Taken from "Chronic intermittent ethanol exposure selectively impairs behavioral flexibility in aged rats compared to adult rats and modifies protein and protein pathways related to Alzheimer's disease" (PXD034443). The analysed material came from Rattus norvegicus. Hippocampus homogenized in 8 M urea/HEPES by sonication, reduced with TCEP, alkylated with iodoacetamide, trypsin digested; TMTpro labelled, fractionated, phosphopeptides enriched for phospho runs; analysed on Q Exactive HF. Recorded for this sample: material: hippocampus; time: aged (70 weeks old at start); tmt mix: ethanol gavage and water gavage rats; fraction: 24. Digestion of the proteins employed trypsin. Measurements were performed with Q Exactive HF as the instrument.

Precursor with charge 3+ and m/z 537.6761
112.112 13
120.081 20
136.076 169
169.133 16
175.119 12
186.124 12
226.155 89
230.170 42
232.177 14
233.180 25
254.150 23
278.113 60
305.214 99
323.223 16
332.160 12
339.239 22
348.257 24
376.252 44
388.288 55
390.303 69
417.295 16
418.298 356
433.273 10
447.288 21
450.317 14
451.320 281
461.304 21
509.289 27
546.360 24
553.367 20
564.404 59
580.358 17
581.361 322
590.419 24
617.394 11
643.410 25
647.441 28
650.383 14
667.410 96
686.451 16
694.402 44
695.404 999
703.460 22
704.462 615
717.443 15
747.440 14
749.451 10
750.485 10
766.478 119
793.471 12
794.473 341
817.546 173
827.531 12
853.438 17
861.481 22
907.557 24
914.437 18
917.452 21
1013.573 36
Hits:
* (+304.21)-IYNVIGT(-18.01)LK(+304.21): 0.90
Modifications: a TMTpro tag on the N-terminus, dehydration on T7 and a TMTpro tag on K9
Bond coverage: 8 of 8
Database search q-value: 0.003
Protein match: Glutamate carboxypeptidase 2 (Folh1, P70627)
Peak labels: [(136.076, "Y immonium"), (254.150, "int(IGT(-18.01))"), (278.113, "int(YN)"), (305.214, "whole tag"), (390.303, "a1"), (418.298, "b1"), (451.320, "y1"), (553.367, "a2"), (564.404, "y2"), (581.361, "b2"), (647.441, "y3"), (667.410, "a3"), (686.451, "y4-H2O"), (695.404, "b3"), (704.462, "y4"), (766.478, "a4"), (794.473, "b4"), (817.546, "y5"), (907.557, "b5")]